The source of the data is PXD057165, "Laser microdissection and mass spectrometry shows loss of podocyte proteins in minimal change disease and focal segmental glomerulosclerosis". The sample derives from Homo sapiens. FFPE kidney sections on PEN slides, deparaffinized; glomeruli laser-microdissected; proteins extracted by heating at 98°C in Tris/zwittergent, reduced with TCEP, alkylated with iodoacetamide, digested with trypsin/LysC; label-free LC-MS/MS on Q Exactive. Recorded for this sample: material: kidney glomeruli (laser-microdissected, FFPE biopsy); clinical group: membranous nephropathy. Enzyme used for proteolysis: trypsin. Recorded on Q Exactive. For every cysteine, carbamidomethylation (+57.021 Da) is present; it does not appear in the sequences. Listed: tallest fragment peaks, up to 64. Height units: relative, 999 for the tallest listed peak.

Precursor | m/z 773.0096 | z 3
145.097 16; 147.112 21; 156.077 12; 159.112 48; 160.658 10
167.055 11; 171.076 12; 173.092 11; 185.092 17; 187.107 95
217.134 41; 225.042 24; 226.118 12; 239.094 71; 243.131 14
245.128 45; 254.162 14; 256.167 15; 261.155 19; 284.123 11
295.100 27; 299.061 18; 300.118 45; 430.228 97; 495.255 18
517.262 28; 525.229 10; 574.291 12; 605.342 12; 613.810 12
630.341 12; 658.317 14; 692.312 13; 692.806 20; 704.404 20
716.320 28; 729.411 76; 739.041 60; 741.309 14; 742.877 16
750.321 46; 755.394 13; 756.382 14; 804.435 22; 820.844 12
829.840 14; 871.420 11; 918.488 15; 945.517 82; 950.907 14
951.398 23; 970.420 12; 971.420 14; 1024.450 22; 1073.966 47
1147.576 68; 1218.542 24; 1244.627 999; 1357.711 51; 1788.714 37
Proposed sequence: ATPFIECN[Deamidated]GGRGTCHYYANK
Assignment confidence: uncertain, 40%
Competing matches: none found
Matched peaks:
- a2, 145.097
- y1, 147.112
- b2, 173.092
- y2, 261.155
- y4, 495.255
- y5, 658.317
- y12^2, 692.312
- y13-17^2, 741.309
- y14^2, 829.840
- y16^2, 950.907